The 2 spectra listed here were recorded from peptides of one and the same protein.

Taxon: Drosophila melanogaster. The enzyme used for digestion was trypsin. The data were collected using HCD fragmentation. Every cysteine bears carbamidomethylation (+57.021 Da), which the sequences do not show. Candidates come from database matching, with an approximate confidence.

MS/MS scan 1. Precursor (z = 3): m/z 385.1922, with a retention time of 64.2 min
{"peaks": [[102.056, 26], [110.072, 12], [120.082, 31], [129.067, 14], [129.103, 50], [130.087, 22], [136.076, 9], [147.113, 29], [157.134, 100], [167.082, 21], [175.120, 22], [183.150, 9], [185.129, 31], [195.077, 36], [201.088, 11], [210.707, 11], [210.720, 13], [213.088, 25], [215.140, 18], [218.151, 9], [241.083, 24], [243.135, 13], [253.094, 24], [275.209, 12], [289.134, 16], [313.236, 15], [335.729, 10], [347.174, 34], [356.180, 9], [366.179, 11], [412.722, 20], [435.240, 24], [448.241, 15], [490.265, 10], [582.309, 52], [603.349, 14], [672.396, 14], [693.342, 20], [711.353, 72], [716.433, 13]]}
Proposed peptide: EEALEFCKK - 99%
Peak annotations:
  102.06 a1
  120.08 imm(F)
  129.10 y1-H2O
  130.09 y1-NH3
  147.11 y1
  157.13 internal AL-CO
  185.13 internal AL
  201.09 internal EA
  215.14 internal LE-CO
  241.08 b2-H2O
  243.14 internal LE
  275.21 y2
  289.13 internal CK
  347.17 y5-H2O^2
  356.18 y5^2
  412.72 y6^2
  435.24 y3
  448.24 y7^2
  582.31 y4
  693.34 y5-H2O
  711.35 y5

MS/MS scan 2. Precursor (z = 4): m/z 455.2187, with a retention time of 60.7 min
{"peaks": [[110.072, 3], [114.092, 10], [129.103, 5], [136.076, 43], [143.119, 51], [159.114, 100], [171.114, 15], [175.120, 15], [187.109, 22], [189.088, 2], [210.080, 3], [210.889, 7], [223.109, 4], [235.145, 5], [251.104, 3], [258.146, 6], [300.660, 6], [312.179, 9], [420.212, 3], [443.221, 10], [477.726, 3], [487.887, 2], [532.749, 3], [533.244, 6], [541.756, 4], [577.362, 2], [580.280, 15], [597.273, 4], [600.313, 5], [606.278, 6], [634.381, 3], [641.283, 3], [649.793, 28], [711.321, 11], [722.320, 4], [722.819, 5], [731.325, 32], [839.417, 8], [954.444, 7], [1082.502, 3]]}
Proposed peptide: SVAVYSEQDKMHMHR - 99%
Peak annotations:
  110.07 imm(H)
  136.08 imm(Y)
  143.12 internal VA-CO
  159.11 a2
  171.11 internal VA
  175.12 y1
  187.11 b2
  223.11 internal YS-CO
  251.10 internal YS
  258.15 b3
  312.18 y2
  420.21 y6^2
  443.22 y3
  477.73 y7^2
  487.89 y11^3
  532.75 y8-H2O^2
  533.24 y8-NH3^2
  541.76 y8^2
  580.28 y4
  597.27 y9-H2O^2
  606.28 y9^2
  641.28 y10-NH3^2
  649.79 y10^2
  711.32 y5
  722.32 y11-H2O^2
  722.82 y11-NH3^2
  731.33 y11^2
  839.42 y6
  954.44 y7
  1082.50 y8

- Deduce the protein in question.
  Pyruvate carboxylase (Pcb, Q0E9E2).

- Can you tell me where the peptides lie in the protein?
  SVAVYSEQDKMHMHR (65-79), EEALEFCKK (180-188).

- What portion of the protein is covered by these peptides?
  They account for 24 of the protein's 1197 residues (2%).